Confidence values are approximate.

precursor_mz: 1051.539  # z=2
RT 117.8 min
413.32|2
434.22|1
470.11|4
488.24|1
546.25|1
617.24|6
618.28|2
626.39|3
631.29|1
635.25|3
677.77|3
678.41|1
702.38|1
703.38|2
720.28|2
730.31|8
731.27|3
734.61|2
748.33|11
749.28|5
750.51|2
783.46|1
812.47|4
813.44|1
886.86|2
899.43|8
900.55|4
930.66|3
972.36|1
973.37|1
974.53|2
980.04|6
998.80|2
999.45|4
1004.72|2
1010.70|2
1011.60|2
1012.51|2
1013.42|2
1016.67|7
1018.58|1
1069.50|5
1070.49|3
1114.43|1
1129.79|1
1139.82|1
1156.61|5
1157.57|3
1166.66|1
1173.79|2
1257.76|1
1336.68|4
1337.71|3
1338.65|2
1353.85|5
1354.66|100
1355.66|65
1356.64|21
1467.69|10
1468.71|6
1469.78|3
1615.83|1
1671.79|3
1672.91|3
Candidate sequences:
- ESDVGFIPTSGLSGENLITR[Label:13C(6)15N(4)] (99%)
Chemical formula: C84[13C]6H146N20[15N]4O33
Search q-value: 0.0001
Protein: HBS1-like protein (HBS1L, Q9Y450)
Observed mass: 2101.063 Da
Order not fixed by the main ion series: E1-V4, G5-F6, P8-T9, G14-E15, N16-R20
Matched peaks:
413.32|2 <?>
434.22|1 <?>
470.11|4 <b5-18>
488.24|1 <?>
546.25|1 <?>
617.24|6 <b6-18>
618.28|2 <b6-18 iso1>
626.39|3 <y5>
631.29|1 <?>
635.25|3 <b6>
677.77|3 <y13^2>
678.41|1 <?>
702.38|1 <?>
703.38|2 <?>
720.28|2 <a7>
730.31|8 <b7-18>
731.27|3 <?>
734.61|2 <?>
748.33|11 <b7>
749.28|5 <b7 iso1>
750.51|2 <?>
783.46|1 <?>
812.47|4 <y7>
813.44|1 <y7 iso1>
886.86|2 <?>
899.43|8 <y8>
900.55|4 <y8 iso1>
930.66|3 <?>
972.36|1 <?>
973.37|1 <?>
974.53|2 <?>
980.04|6 <?>
998.80|2 <?>
999.45|4 <?>
1004.72|2 <?>
1010.70|2 <?>
1011.60|2 <?>
1012.51|2 <y9>
1013.42|2 <?>
1016.67|7 <?>
1018.58|1 <?>
1069.50|5 <y10>
1070.49|3 <y10 iso1>
1114.43|1 <?>
1129.79|1 <?>
1139.82|1 <?>
1156.61|5 <y11>
1157.57|3 <y11 iso1>
1166.66|1 <?>
1173.79|2 <?>
1257.76|1 <?>
1336.68|4 <y13-18>
1337.71|3 <?>
1338.65|2 <?>
1353.85|5 <?>
1354.66|100 <y13>
1355.66|65 <y13 iso1>
1356.64|21 <?>
1467.69|10 <y14>
1468.71|6 <y14 iso1>
1469.78|3 <?>
1615.83|1 <?>
1671.79|3 <y16>
1672.91|3 <y16 iso1>

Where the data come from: The origin of the sample is Homo sapiens. Conditions of this sample: strain: RPE-1; material: cell lysate; extract: GFP nanotrap immunoprecipitation; silac channels: GFP (light), GFP-SNX3 (medium), GFP-SNX12 (heavy). The proteins had been digested by trypsin. For these measurements the instrument was LTQ Orbitrap Velos and fragmentation was done by CID. Fragment m/z values are accurate only to about 0.5.